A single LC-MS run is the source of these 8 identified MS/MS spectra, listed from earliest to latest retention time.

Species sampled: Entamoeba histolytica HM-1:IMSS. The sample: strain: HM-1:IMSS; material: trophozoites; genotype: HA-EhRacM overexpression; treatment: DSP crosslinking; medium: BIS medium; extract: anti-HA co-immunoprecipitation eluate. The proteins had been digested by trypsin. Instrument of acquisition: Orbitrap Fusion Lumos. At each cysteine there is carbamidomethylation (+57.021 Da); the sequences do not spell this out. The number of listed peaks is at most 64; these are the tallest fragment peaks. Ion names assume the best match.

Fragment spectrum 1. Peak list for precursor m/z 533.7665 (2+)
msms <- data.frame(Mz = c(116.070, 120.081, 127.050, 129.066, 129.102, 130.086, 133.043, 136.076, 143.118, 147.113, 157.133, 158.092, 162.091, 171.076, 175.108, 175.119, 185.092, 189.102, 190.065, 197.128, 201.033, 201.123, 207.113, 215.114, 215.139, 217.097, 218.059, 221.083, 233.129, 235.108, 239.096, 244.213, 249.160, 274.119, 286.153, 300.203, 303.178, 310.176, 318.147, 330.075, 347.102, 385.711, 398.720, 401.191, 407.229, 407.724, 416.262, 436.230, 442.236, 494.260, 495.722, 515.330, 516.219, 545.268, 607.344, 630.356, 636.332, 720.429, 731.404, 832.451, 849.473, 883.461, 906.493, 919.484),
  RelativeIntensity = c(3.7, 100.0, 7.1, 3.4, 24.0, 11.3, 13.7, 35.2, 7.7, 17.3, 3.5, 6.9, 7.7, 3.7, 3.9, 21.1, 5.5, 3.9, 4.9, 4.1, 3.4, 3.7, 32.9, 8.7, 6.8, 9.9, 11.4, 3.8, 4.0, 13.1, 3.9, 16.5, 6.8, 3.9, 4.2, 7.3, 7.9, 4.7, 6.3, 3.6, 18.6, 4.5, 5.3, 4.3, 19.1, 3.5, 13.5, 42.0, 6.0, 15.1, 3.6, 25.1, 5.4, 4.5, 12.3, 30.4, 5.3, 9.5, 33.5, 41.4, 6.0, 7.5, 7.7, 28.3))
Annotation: 147.11 -> y1, 310.18 -> y2, 407.23 -> y3, 494.26 -> y4, 607.34 -> y5, 720.43 -> y6, 849.47 -> y7, 906.49 -> y8, 218.06 -> b2, 347.10 -> b3, 129.10 -> y1-H2O, 130.09 -> y1-NH3, 832.45 -> y7-NH3, 133.04 -> a1, 190.07 -> a2, 136.08 -> imm(Y)
Rank 1: CGEILSPYK
Certainty: almost certain
Modified residues: only the fixed ones
Calculated monoisotopic mass: 1065.5165 Da
Intensity explained: 31%
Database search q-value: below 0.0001
Probably co-isolated: FSTTDVIQR (2+, m/z 533.78): 175.12 -> y1, 235.11 -> b2, 303.18 -> y2, 416.26 -> y3, 515.33 -> y4, 630.36 -> y5, 731.40 -> y6, 919.48 -> y8

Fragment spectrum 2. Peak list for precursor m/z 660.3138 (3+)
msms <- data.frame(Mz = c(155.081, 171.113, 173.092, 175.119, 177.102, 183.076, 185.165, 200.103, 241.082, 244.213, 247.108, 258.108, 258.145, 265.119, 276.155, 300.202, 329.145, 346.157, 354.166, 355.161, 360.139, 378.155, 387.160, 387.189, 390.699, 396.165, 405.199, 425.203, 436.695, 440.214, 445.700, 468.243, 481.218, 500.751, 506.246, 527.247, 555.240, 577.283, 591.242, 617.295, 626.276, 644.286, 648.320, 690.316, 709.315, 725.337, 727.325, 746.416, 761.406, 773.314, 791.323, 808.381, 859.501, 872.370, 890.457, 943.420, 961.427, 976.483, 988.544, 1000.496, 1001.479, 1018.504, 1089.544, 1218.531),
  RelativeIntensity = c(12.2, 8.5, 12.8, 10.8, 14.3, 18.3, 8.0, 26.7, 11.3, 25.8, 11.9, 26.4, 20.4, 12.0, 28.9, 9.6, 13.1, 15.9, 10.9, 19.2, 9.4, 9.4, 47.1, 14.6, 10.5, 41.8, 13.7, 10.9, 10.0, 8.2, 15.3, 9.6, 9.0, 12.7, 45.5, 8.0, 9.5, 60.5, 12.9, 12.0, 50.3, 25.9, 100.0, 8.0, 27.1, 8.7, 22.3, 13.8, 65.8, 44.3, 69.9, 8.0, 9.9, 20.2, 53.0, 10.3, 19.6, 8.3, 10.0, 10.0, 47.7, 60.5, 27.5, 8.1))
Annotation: 276.16 -> y2, 405.20 -> y3, 506.25 -> y4, 577.28 -> y5, 648.32 -> y6, 761.41 -> y7, 1018.50 -> y9, 1089.54 -> y10, 617.30 -> y17³⁺, 644.29 -> b6, 791.32 -> b7, 396.17 -> b7²⁺, 445.70 -> b8²⁺, 961.43 -> b9, 481.22 -> b9²⁺, 1218.53 -> b11, 258.15 -> y2-H2O, 387.19 -> y3-H2O, 1000.50 -> y9-H2O, 1001.48 -> y9-NH3, 500.75 -> y9-H2O²⁺, 183.08 -> b2-H2O, 440.21 -> b4-H2O, 555.24 -> b5-H2O, 626.28 -> b6-H2O, 727.33 -> b7-CH4SO, 773.31 -> b7-H2O, 387.16 -> b7-H2O²⁺, 436.70 -> b8-H2O²⁺, 943.42 -> b9-H2O, 173.09 -> a2, 171.11 -> internal VA, 200.10 -> internal AQ, 258.11 -> internal QE, 329.15 -> internal AQE, 360.14 -> internal TEE
Rank 1: EAKEDAM[Oxidation]VAQELAATEEK
Certainty: almost certain
Modified residues: oxidation on M7
Calculated monoisotopic mass: 1977.9201 Da
Intensity explained: 72%
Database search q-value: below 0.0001

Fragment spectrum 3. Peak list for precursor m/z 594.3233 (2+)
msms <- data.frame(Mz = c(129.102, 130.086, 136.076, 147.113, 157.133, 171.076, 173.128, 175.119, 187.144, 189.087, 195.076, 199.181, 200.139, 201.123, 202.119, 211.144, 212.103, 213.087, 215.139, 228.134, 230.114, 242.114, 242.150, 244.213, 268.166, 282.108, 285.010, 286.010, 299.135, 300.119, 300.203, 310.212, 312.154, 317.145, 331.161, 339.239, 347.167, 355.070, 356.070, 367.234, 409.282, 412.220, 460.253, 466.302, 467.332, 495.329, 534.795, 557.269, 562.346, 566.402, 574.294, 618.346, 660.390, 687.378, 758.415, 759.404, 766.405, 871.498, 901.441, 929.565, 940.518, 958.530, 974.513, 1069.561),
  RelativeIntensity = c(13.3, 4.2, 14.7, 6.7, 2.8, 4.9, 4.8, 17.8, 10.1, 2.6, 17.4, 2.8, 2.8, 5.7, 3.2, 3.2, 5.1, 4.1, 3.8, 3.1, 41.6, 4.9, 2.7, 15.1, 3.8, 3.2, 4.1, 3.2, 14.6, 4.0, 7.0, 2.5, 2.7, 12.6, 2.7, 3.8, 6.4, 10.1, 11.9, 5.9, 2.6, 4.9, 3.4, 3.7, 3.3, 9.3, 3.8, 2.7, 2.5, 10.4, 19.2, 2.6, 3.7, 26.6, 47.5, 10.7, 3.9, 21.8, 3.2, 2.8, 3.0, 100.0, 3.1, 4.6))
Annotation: 175.12 -> y1, 347.17 -> y3, 460.25 -> y4, 574.29 -> y5, 687.38 -> y6, 758.42 -> y7, 871.50 -> y8, 958.53 -> y9, 230.11 -> b2, 317.15 -> b3, 557.27 -> y5-NH3, 940.52 -> y9-H2O, 1069.56 -> y10-NH3, 534.80 -> y10-H2O²⁺, 212.10 -> b2-H2O, 213.09 -> b2-NH3, 299.14 -> b3-H2O, 300.12 -> b3-NH3, 412.22 -> b4-H2O, 202.12 -> a2, 173.13 -> internal SL-CO, 200.14 -> internal IN-CO, 201.12 -> internal SL, 228.13 -> internal IN
Rank 1: TQSLAINLGDR
Certainty: almost certain
Modified residues: none
Calculated monoisotopic mass: 1186.6306 Da
Intensity explained: 61%
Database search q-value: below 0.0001

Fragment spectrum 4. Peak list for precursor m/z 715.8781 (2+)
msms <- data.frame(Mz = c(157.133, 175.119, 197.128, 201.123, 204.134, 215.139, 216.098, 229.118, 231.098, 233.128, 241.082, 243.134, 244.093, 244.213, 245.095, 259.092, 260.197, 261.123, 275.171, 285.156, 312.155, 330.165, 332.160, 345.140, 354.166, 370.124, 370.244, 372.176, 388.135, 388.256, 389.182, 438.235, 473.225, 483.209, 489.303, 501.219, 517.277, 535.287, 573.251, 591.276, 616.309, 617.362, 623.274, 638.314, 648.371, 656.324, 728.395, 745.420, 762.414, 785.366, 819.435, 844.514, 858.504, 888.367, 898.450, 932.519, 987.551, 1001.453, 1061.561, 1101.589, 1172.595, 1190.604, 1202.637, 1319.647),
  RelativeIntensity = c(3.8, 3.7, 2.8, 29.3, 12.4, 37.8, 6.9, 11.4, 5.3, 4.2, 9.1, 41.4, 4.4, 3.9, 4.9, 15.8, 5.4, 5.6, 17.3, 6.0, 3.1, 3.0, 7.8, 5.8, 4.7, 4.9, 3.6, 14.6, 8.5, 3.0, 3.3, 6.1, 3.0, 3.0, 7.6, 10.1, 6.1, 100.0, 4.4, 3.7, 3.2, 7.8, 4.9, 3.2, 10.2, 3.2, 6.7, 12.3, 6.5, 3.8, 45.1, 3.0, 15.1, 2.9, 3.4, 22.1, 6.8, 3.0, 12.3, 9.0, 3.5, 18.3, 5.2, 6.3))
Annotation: 260.20 -> y2, 388.26 -> y3, 489.30 -> y4, 617.36 -> y5, 745.42 -> y6, 858.50 -> y7, 987.55 -> y8, 1101.59 -> y9, 1202.64 -> y10, 229.12 -> b2, 330.17 -> b3, 573.25 -> b5, 370.24 -> y3-H2O, 728.40 -> y6-NH3, 312.16 -> b3-H2O, 201.12 -> a2
Rank 1: DLTNELQQTQLK
Certainty: almost certain
Modified residues: none
Calculated monoisotopic mass: 1429.7413 Da
Intensity explained: 20%
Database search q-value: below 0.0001
Probably co-isolated: IEEELGNIPYAGK (2+, m/z 716.87): 204.13 -> y2, 243.13 -> b2, 275.17 -> y3, 372.18 -> b3, 438.24 -> y4, 501.22 -> b4, 535.29 -> y5, 648.37 -> y6, 762.41 -> y7, 785.37 -> b7, 819.44 -> y8, 898.45 -> b8, 932.52 -> y9, 1061.56 -> y10, 1190.60 -> y11, 1319.65 -> y12

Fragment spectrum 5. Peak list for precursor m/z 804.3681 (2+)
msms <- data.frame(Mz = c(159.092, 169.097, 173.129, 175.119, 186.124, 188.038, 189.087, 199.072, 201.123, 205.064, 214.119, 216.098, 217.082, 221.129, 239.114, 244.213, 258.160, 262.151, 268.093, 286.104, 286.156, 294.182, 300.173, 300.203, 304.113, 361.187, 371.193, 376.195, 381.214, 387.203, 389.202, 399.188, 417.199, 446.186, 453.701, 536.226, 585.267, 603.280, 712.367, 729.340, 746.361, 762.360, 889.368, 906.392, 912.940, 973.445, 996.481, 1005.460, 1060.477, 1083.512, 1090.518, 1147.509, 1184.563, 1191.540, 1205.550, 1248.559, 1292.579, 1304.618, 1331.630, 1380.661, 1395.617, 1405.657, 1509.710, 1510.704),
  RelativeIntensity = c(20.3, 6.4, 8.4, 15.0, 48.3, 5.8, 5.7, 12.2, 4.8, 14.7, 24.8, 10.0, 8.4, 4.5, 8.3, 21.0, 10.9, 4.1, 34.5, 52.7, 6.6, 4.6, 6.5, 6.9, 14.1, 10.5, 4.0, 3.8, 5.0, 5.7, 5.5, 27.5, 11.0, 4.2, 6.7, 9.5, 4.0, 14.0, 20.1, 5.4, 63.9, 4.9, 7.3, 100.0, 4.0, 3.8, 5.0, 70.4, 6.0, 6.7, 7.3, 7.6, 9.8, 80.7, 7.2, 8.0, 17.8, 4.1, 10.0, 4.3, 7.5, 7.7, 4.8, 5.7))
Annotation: 175.12 -> y1, 262.15 -> y2, 376.20 -> y3, 536.23 -> y4, 746.36 -> y6, 906.39 -> y7, 453.70 -> y7²⁺, 1005.46 -> y8, 1191.54 -> y9, 1304.62 -> y10, 217.08 -> b2, 304.11 -> b3, 417.20 -> b4, 603.28 -> b5, 729.34 -> y6-NH3, 889.37 -> y7-NH3, 199.07 -> b2-H2O, 286.10 -> b3-H2O, 399.19 -> b4-H2O, 585.27 -> b5-H2O, 189.09 -> a2, 389.20 -> a4, 173.13 -> internal SI-CO, 201.12 -> internal SI, 258.16 -> internal WV-CO, 286.16 -> internal WV, 300.17 -> internal IW, 387.20 -> internal SIW, 446.19 -> internal WVC, 159.09 -> imm(W)
Rank 1: DTSIWVCPICNSR
Certainty: almost certain
Modified residues: only the fixed ones
Calculated monoisotopic mass: 1606.7232 Da
Intensity explained: 62%
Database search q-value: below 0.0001

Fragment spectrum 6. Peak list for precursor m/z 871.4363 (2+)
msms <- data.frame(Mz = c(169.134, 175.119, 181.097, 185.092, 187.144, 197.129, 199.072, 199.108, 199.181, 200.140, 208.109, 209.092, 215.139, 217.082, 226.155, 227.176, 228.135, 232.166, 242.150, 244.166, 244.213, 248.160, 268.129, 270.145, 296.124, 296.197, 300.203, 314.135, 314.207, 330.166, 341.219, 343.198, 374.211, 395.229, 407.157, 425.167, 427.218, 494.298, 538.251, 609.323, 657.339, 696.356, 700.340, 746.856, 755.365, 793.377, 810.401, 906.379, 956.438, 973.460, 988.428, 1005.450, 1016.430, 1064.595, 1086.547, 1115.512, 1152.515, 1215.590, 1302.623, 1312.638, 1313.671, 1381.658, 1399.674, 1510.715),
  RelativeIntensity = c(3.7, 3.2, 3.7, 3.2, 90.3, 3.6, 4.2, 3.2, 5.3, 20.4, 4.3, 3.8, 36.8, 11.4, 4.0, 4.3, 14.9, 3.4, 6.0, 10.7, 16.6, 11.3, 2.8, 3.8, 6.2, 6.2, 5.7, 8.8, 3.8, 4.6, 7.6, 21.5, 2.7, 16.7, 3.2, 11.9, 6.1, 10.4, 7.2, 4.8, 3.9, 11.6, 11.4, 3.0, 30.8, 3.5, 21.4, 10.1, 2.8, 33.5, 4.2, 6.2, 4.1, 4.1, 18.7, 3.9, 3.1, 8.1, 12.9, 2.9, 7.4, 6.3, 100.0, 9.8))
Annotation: 248.16 -> y2, 395.23 -> y3, 494.30 -> y4, 609.32 -> y5, 696.36 -> y6, 810.40 -> y7, 973.46 -> y8, 1086.55 -> y9, 1215.59 -> y10, 1302.62 -> y11, 1399.67 -> y12, 700.34 -> y12²⁺, 215.14 -> b2, 343.20 -> b3, 793.38 -> y7-NH3, 956.44 -> y8-NH3, 1381.66 -> y12-H2O, 1510.72 -> y13-NH3, 755.37 -> y13-H2O²⁺, 197.13 -> b2-H2O, 187.14 -> a2, 185.09 -> internal PS, 199.07 -> internal SE-H2O, 217.08 -> internal SE, 242.15 -> internal IQ, 296.12 -> internal PSE-H2O, 314.14 -> internal PSE, 330.17 -> internal SEL, 427.22 -> internal PSEL
Rank 1: TIQPSELYNSDVFTK
Certainty: almost certain
Modified residues: none
Calculated monoisotopic mass: 1740.8570 Da
Intensity explained: 71%
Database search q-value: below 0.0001

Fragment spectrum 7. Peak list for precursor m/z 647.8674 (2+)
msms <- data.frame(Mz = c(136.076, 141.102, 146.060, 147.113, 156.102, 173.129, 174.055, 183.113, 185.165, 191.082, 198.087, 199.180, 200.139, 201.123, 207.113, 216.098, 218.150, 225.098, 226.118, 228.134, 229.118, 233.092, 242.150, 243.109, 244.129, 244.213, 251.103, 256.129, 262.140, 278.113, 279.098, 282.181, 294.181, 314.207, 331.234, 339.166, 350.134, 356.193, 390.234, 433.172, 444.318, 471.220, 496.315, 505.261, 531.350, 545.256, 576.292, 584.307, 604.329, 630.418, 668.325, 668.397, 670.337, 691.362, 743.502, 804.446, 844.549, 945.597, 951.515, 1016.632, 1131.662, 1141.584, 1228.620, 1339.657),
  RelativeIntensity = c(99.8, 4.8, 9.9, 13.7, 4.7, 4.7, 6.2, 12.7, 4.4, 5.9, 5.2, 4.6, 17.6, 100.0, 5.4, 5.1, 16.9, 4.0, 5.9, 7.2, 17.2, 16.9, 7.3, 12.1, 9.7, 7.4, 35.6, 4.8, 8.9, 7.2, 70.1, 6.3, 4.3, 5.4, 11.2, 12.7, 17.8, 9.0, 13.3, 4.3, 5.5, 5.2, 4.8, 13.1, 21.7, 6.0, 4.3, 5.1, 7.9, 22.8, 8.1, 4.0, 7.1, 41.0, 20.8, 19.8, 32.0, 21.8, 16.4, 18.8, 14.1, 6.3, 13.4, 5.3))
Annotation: 147.11 -> y1, 218.15 -> y2, 331.23 -> y3, 444.32 -> y4, 531.35 -> y5, 630.42 -> y6, 743.50 -> y7, 844.55 -> y8, 945.60 -> y9, 1016.63 -> y10, 1131.66 -> y11, 279.10 -> b2, 350.13 -> b3, 200.14 -> y2-H2O, 201.12 -> y2-NH3, 314.21 -> y3-NH3, 433.17 -> b4-H2O, 251.10 -> a2, 136.08 -> imm(Y)
Rank 1: YDATTLVSLIAK
Certainty: almost certain
Modified residues: none
Calculated monoisotopic mass: 1293.7180 Da
Intensity explained: 58%
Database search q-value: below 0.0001

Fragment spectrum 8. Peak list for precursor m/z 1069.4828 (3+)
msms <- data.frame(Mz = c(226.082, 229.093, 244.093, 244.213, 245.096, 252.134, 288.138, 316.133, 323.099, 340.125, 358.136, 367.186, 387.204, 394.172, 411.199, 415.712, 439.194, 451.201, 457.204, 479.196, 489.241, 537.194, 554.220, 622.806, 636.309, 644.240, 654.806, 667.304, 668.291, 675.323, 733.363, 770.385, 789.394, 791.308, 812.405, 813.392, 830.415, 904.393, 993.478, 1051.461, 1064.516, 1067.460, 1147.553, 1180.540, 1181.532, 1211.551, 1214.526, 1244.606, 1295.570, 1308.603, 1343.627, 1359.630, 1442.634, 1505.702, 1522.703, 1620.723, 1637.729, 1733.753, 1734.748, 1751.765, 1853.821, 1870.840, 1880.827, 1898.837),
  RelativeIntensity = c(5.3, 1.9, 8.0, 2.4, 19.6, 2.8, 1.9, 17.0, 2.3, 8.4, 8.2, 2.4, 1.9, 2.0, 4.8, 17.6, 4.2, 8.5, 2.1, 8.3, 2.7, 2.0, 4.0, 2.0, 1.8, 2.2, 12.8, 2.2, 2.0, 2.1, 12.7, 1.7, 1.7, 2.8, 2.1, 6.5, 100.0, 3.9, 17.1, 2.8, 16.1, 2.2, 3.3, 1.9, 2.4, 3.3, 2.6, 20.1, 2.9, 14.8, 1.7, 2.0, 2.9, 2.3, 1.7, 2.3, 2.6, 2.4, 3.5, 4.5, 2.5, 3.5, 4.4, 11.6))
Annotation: 489.24 -> y4, 636.31 -> y5, 733.36 -> y6, 367.19 -> y6²⁺, 830.42 -> y7, 415.71 -> y7²⁺, 993.48 -> y8, 1064.52 -> y9, 1211.55 -> y10, 1308.60 -> y11, 654.81 -> y11²⁺, 244.09 -> b2, 358.14 -> b3, 457.20 -> b4, 1359.63 -> b11, 1522.70 -> b12, 1637.73 -> b13, 1751.77 -> b14, 1898.84 -> b15, 812.41 -> y7-H2O, 813.39 -> y7-NH3, 1147.55 -> y10-CH4SO, 1244.61 -> y11-CH4SO, 622.81 -> y11-CH4SO²⁺, 226.08 -> b2-H2O, 340.13 -> b3-H2O, 439.19 -> b4-H2O, 554.22 -> b5-H2O, 667.30 -> b6-H2O, 668.29 -> b6-NH3, 1733.75 -> b14-H2O, 1734.75 -> b14-NH3, 1880.83 -> b15-H2O, 1870.84 -> a15, 229.09 -> internal NN, 245.10 -> internal PM[Oxidation], 316.13 -> internal PM[Oxidation]A, 479.20 -> internal PM[Oxidation]AY
Rank 1: ENNVDLYFLHNYDNFPM[Oxidation]AYPPFNAER
Certainty: almost certain
Modified residues: oxidation on M17
Calculated monoisotopic mass: 3205.4240 Da
Intensity explained: 84%
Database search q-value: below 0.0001